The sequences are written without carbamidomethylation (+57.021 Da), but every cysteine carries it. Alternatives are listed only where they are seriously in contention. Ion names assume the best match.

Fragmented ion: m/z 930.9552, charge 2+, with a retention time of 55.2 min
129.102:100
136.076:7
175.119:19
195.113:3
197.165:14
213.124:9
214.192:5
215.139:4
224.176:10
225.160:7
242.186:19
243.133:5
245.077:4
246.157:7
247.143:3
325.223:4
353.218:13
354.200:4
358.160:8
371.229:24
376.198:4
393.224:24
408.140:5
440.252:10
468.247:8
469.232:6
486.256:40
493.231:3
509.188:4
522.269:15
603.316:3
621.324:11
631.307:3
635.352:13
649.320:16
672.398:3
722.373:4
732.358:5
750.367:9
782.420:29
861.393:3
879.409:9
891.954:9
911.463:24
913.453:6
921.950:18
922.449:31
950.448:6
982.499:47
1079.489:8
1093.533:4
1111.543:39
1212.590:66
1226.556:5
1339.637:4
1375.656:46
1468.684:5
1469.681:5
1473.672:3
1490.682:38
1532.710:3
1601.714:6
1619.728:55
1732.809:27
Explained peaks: 136.076 = immonium Y, 175.119 = y_1+, 214.192 = a_2+, 215.139 = int(LE-CO), 224.176 = b_2-H2O+, 225.160 = b_2-NH3+, 242.186 = b_2+, 243.133 = int(LE), 245.077 = int(ED), 246.157 = y_2+, 353.218 = b_3-H2O+, 354.200 = b_3-NH3+, 358.160 = int(LED), 371.229 = b_3+, 376.198 = y_3-NH3+, 393.224 = y_3+, 408.140 = int(EDY), 468.247 = b_4-H2O+, 469.232 = b_4-NH3+, 486.256 = b_4+, 509.188 = int(EDYT), 522.269 = y_4+, 621.324 = a_5+, 631.307 = b_5-H2O+, 635.352 = y_5+, 649.320 = b_5+, 722.373 = a_6+, 732.358 = b_6-H2O+, 750.367 = b_6+, 782.420 = y_6+, 861.393 = b_7-H2O+, 879.409 = b_7+, 911.463 = y_7+, 921.950 = precursor-H2O++, 922.449 = precursor-NH3++, 950.448 = b_8+, 982.499 = y_8+, 1079.489 = b_9+, 1093.533 = y_9-H2O+, 1111.543 = y_9+, 1212.590 = y_10+, 1226.556 = b_10+, 1339.637 = b_11+, 1375.656 = y_11+, 1468.684 = b_12+, 1469.681 = b_12+ iso1, 1490.682 = y_12+, 1601.714 = y_13-H2O+, 1619.728 = y_13+, 1732.809 = y_14+
Call: KLEDYTEAEFLEFAR
Chance of being right: 99%
PTMs: none | Precursor error: +0.9 ppm | Bond coverage: 14 of 14 | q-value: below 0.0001 | Protein: Bacteriocin immunity protein (GPY51_15730, A0A6L9JN65) | Neutral mass: 1859.896 Da | Residues whose order the peaks leave open: none

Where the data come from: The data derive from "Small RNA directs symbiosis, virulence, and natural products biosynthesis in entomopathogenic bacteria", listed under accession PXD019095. This one is from Photorhabdus laumondii. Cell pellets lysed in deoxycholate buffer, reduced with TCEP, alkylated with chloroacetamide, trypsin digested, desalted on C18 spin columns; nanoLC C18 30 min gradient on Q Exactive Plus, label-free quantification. The proteins had been digested by trypsin.